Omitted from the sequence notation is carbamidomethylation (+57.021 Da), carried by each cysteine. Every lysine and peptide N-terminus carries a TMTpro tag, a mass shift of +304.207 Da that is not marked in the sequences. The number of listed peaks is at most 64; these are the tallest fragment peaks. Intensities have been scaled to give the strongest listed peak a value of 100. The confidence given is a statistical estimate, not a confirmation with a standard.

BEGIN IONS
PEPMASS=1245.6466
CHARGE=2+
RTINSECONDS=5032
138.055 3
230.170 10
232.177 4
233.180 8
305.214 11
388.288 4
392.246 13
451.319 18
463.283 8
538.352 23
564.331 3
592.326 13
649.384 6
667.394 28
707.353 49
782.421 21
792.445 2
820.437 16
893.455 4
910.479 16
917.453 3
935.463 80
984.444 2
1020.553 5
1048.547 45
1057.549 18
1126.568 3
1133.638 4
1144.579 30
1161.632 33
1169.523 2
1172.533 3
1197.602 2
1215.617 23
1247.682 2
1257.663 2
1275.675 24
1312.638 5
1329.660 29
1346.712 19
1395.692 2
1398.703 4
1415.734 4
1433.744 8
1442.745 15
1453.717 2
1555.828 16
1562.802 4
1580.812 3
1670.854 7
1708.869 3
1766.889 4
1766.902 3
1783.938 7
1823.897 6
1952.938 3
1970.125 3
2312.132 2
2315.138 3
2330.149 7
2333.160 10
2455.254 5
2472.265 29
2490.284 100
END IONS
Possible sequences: {"SAEDLDLLNASFQDESK": 0.99}
Modifications: only the fixed ones; Elemental formula: C95[13C]14H174N22[15N]4O39; Explained intensity: 87%; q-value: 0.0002; Species: Rattus norvegicus; Precursor neutral mass: 2489.279 Da
Fragment matches: 2490.284 (precursor), 935.463 (b6), 707.353 (b4), 1048.547 (b7), 1161.632 (b8), 1144.579 (y7), 1329.660 (y9), 667.394 (y3), 1275.675 (b9), 1215.617 (y8), 538.352 (y2), 782.421 (y4), 1346.712 (b10), 1057.549 (y6), 451.319 (y1), 820.437 (b5), 910.479 (y5), 1555.828 (y11), 1442.745 (y10), 592.326 (b3), 392.246 (b1), 305.214 (cleaved tag), 1433.744 (b11), 463.283 (b2), 1783.938 (y13), 1670.854 (y12), 649.384 (y3-18), 1823.897 (b14), 1020.553 (a7), 1312.638 (y9-17), 1415.734 (b11-18), 893.455 (y5-17), 1562.802 (b12-18), 1133.638 (a8), 1708.869 (b13), 1766.902 (y13-17), 1952.938 (b15), 917.453 (b6-18), 1580.812 (b12), 564.331 (a3), 1126.568 (y7-18), 792.445 (a5), 1197.602 (y8-18), 1257.663 (b9-18), 1247.682 (a9)

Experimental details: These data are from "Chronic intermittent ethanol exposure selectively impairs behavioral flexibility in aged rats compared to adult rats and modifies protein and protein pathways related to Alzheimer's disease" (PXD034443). The sample derives from Rattus norvegicus. The sample: material: hippocampus; time: aged (70 weeks old at start); tmt mix: ethanol gavage and water gavage rats; fraction: 17. The protease used was trypsin. Measurements were performed with Q Exactive HF as the instrument.